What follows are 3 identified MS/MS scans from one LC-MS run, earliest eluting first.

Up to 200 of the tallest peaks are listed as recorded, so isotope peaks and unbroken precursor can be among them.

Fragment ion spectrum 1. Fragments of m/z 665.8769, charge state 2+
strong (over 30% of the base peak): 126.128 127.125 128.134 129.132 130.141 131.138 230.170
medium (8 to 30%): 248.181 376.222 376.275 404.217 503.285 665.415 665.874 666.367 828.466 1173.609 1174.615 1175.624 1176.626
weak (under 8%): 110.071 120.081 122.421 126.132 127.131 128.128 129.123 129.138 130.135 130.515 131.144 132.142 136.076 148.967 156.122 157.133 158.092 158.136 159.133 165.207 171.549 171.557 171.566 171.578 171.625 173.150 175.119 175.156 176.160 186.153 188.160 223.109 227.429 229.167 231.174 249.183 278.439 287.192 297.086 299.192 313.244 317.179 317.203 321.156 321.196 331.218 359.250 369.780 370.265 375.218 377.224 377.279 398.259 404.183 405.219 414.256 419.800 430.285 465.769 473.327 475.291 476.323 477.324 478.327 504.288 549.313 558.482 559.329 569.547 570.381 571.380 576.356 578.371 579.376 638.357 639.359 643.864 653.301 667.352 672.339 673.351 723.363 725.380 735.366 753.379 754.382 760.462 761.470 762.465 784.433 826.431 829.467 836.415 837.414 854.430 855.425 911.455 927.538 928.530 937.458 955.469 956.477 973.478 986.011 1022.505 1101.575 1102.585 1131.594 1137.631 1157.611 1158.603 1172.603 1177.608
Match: [+229.1629]-C[+71.0371]VYSTTK[+229.1629] (90%)
Interpreted peaks: 376.28 [y1] | 477.32 [y2] | 578.37 [y3] | 828.47 [y5] | 927.54 [y6] | 404.22 [b1] | 503.29 [b2] | 753.38 [b4] | 854.43 [b5] | 955.47 [b6] | 359.25 [y1-NH3] | 735.37 [b4-H2O] | 836.42 [b5-H2O] | 937.46 [b6-H2O] | 376.22 [a1] | 475.29 [a2] | 638.36 [a3] | 826.43 [a5] | 665.87 [parent 2+] | 136.08 [imm. Y] | 230.17 [intact tag] | 126.13 [reporter] | 126.13 [reporter] | 127.13 [reporter] | 127.13 [reporter] | 128.13 [reporter] | 128.13 [reporter] | 129.13 [reporter] | 129.14 [reporter] | 130.14 [reporter] | 130.14 [reporter] | 131.14 [reporter] | 131.14 [reporter] | 132.14 [reporter isotope] | 231.17 [intact tag isotope] | 377.22 [a1 isotope] | 377.28 [y1 isotope] | 405.22 [b1 isotope] | 478.33 [y2 isotope] | 504.29 [b2 isotope] | 579.38 [y3 isotope] | 639.36 [a3 isotope] | 754.38 [b4 isotope] | 829.47 [y5 isotope] | 837.41 [b5-H2O isotope] | 956.48 [b6 isotope]

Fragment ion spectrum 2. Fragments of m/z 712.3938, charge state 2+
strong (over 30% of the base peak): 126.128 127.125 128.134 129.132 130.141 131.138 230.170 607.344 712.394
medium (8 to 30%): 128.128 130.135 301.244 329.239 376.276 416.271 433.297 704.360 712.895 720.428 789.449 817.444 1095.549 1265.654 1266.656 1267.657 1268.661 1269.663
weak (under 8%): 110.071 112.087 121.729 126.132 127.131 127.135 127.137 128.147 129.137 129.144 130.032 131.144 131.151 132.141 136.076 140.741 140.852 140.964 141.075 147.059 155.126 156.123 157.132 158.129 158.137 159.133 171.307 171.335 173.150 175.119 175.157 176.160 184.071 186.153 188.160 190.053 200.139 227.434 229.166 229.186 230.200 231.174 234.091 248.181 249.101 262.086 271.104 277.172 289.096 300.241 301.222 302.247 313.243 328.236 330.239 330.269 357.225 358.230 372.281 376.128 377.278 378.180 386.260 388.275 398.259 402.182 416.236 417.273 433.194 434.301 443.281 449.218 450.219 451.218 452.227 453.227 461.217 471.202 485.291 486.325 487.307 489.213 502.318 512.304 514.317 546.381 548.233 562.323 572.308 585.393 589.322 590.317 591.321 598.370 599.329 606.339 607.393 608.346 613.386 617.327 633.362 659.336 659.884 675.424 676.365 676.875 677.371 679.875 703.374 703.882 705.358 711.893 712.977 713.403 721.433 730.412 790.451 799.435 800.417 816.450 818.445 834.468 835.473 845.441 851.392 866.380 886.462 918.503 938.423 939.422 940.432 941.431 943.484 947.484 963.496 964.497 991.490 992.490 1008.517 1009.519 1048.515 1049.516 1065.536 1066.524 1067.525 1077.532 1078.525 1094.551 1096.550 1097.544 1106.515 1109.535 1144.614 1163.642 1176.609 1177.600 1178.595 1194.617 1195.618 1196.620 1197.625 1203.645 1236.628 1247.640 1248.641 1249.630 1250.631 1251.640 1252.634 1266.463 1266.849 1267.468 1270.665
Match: [+229.1629]-VSC[+71.0371]NIC[+71.0371]GK[+229.1629] (90%)
Interpreted peaks: 376.28 [y1] | 433.30 [y2] | 607.34 [y3] | 720.43 [y4] | 834.47 [y5] | 1008.52 [y6] | 1095.55 [y7] | 329.24 [b1] | 416.27 [b2] | 590.32 [b3] | 704.36 [b4] | 817.44 [b5] | 991.49 [b6] | 1048.52 [b7] | 1077.53 [y7-H2O] | 1078.53 [y7-NH3] | 398.26 [b2-H2O] | 572.31 [b3-H2O] | 799.44 [b5-H2O] | 800.42 [b5-NH3] | 301.24 [a1] | 388.28 [a2] | 562.32 [a3] | 676.37 [a4] | 789.45 [a5] | 963.50 [a6] | 703.88 [parent-NH3 2+] | 712.39 [parent 2+] | 234.09 [int SC[+71.0371]-CO] | 262.09 [int SC[+71.0371]] | 289.10 [int C[+71.0371]N] | 376.13 [int SC[+71.0371]N] | 402.18 [int C[+71.0371]NI] | 489.21 [int SC[+71.0371]NI] | 230.17 [intact tag] | 126.13 [reporter] | 126.13 [reporter] | 127.13 [reporter] | 127.13 [reporter] | 127.14 [reporter] | 127.14 [reporter] | 128.13 [reporter] | 128.13 [reporter] | 129.13 [reporter] | 129.14 [reporter] | 129.14 [reporter] | 130.14 [reporter] | 130.14 [reporter] | 131.14 [reporter] | 131.14 [reporter] | 131.15 [reporter] | 132.14 [reporter isotope] | 231.17 [intact tag isotope] | 302.25 [a1 isotope] | 330.24 [b1 isotope] | 377.28 [y1 isotope] | 417.27 [b2 isotope] | 434.30 [y2 isotope] | 591.32 [b3 isotope] | 608.35 [y3 isotope] | 677.37 [a4 isotope] | 705.36 [b4 isotope] | 712.90 [parent 2+ isotope] | 713.40 [parent 2+ 2nd isotope] | 721.43 [y4 isotope] | 790.45 [a5 isotope] | 818.45 [b5 isotope] | 835.47 [y5 isotope] | 964.50 [a6 isotope] | 992.49 [b6 isotope] | 1009.52 [y6 isotope] | 1049.52 [b7 isotope] | 1096.55 [y7 isotope] | 1097.54 [y7 2nd isotope]

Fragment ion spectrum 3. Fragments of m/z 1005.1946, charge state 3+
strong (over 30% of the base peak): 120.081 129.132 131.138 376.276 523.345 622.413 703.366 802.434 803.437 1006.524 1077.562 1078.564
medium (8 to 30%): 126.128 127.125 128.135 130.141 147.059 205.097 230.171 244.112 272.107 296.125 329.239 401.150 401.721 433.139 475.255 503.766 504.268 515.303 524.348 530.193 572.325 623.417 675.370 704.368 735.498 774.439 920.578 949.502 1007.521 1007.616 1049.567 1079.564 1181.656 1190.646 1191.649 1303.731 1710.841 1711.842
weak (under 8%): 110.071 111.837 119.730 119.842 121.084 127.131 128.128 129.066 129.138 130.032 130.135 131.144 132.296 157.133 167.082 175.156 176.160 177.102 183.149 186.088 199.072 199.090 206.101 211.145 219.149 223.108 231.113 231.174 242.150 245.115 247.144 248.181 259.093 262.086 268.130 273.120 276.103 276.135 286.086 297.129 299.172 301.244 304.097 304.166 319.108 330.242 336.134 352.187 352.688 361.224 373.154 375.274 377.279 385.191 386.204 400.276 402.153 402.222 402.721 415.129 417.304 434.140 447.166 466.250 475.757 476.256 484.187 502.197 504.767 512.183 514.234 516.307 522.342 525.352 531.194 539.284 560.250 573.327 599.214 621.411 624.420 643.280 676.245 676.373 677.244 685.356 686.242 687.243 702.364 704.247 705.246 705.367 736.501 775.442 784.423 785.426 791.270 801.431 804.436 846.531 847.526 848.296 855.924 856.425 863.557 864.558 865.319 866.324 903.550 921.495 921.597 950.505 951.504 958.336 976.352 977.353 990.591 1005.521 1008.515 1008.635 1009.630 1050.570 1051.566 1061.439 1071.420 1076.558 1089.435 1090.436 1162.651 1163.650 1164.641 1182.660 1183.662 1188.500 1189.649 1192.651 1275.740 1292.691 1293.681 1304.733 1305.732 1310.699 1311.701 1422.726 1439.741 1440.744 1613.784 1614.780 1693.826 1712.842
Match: [+229.1629]-VADGMVFGALLPC[+71.0371]EEC[+71.0371]SGQLVFK[+229.1629] (90%)
Interpreted peaks: 376.28 [y1] | 523.35 [y2] | 622.41 [y3] | 735.50 [y4] | 863.56 [y5] | 920.58 [y6] | 1007.62 [y7] | 1181.66 [y8] | 1310.70 [y9] | 1439.74 [y10] | 1613.78 [y11] | 1710.84 [y12] | 855.92 [y12 2+] | 329.24 [b1] | 400.28 [b2] | 515.30 [b3] | 572.33 [b4] | 703.37 [b5] | 802.43 [b6] | 949.50 [b7] | 1077.56 [b9] | 1190.65 [b10] | 1303.73 [b11] | 846.53 [y5-NH3] | 903.55 [y6-NH3] | 990.59 [y7-NH3] | 1292.69 [y9-H2O] | 1293.68 [y9-NH3] | 1422.73 [y10-NH3] | 1693.83 [y12-NH3] | 685.36 [b5-H2O] | 784.42 [b6-H2O] | 301.24 [a1] | 675.37 [a5] | 774.44 [a6] | 1049.57 [a9] | 1162.65 [a10] | 1275.74 [a11] | 129.07 [int GA] | 177.10 [int FG-CO] | 183.15 [int LP-CO] | 186.09 [int GQ] | 205.10 [int FG] | 211.15 [int LP] | 219.15 [int VF-CO] | 242.15 [int QL] | 244.11 [int PC[+71.0371]-CO] | 247.14 [int VF] | 259.09 [int EE] | 262.09 [int C[+71.0371]S] | 272.11 [int PC[+71.0371]] | 273.12 [int SGQ] | 276.10 [int C[+71.0371]E-CO] | 276.14 [int FGA] | 286.09 [int C[+71.0371]E-H2O] | 299.17 [int GQL] | 304.10 [int C[+71.0371]E] | 304.17 [int VFG] | 319.11 [int C[+71.0371]SG] | 385.19 [int LPC[+71.0371]] | 386.20 [int SGQL] | 401.15 [int PC[+71.0371]E] | 415.13 [int C[+71.0371]EE-H2O] | 433.14 [int C[+71.0371]EE] | 447.17 [int C[+71.0371]SGQ] | 514.23 [int LPC[+71.0371]E] | 530.19 [int PC[+71.0371]EE] | 791.27 [int PC[+71.0371]EEC[+71.0371]S] | 120.08 [imm. F] | 230.17 [intact tag] | 126.13 [reporter] | 127.13 [reporter] | 127.13 [reporter] | 128.13 [reporter] | 128.14 [reporter] | 129.13 [reporter] | 129.14 [reporter] | 130.14 [reporter] | 130.14 [reporter] | 131.14 [reporter] | 131.14 [reporter] | 121.08 [imm. F isotope] | 206.10 [int FG isotope] | 231.17 [intact tag isotope] | 245.12 [int PC[+71.0371]-CO isotope] | 330.24 [b1 isotope] | 377.28 [y1 isotope] | 402.15 [int PC[+71.0371]E isotope] | 434.14 [int C[+71.0371]EE isotope] | 516.31 [b3 isotope] | 524.35 [y2 isotope] | 525.35 [y2 2nd isotope] | 531.19 [int PC[+71.0371]EE isotope] | 573.33 [b4 isotope] | 623.42 [y3 isotope] | 624.42 [y3 2nd isotope] | 676.37 [a5 isotope] | 704.37 [b5 isotope] | 705.37 [b5 2nd isotope] | 736.50 [y4 isotope] | 775.44 [a6 isotope] | 785.43 [b6-H2O isotope] | 803.44 [b6 isotope] | 804.44 [b6 2nd isotope] | 856.43 [y12 2+ isotope] | 864.56 [y5 isotope] | 950.51 [b7 isotope] | 951.50 [b7 2nd isotope] | 1050.57 [a9 isotope] | 1051.57 [a9 2nd isotope] | 1078.56 [b9 isotope] | 1079.56 [b9 2nd isotope] | 1163.65 [a10 isotope] | 1182.66 [y8 isotope] | 1183.66 [y8 2nd isotope] | 1191.65 [b10 isotope] | 1192.65 [b10 2nd isotope] | 1304.73 [b11 isotope] | 1305.73 [b11 2nd isotope] | 1311.70 [y9 isotope] | 1440.74 [y10 isotope] | 1614.78 [y11 isotope] | 1711.84 [y12 isotope] | 1712.84 [y12 2nd isotope]

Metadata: Taxon: Homo sapiens. Sample conditions: strain: HUDEP2; material: cells; mixed conditions: wild type and HBB knockout. Enzyme used for proteolysis: trypsin. Acquisition details: instrument LTQ Orbitrap, fragmentation HCD.